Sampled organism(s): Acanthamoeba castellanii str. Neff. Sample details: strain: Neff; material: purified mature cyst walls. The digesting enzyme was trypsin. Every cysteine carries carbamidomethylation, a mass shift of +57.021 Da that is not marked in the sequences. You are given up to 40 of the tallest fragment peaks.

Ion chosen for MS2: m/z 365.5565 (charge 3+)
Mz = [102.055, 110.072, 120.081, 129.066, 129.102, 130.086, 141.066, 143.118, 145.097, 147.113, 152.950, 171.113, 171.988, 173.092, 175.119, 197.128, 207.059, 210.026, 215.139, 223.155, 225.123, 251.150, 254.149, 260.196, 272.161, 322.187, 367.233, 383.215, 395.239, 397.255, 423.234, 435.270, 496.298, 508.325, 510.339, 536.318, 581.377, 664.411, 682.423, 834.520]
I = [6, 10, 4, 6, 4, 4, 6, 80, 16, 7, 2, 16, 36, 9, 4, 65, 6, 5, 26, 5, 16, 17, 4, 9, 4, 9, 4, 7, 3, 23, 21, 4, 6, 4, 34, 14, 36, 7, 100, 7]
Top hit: ELGITAIHIK
Est. probability: 99%
Elemental formula: C50H87N13O14
Calculated monoisotopic mass: 1093.6495 Da
Matched intensity: 73%
Cleavages seen: 6 of 9
Protein: Small ribosomal subunit protein uS11 (ACA1_291360, L8HKY5)
Location: 28-37
Measured neutral mass: 1093.648 Da
Marked peaks:
682.423,y6
143.118,internal LG-CO
581.377,y5
510.339,y4
215.139,a2
397.255,y3
423.234,internal TAIH
251.150,internal IH
145.097,internal TA-CO
225.123,b2-H2O
171.113,internal LG
110.072,imm. H
322.187,internal AIH
173.092,internal TA
260.196,y2
147.113,y1
664.411,y6-H2O
834.520,y8-H2O
102.055,a1
223.155,internal IH-CO
435.270,internal AIHI
272.161,a3
130.086,y1-NH3
129.102,y1-H2O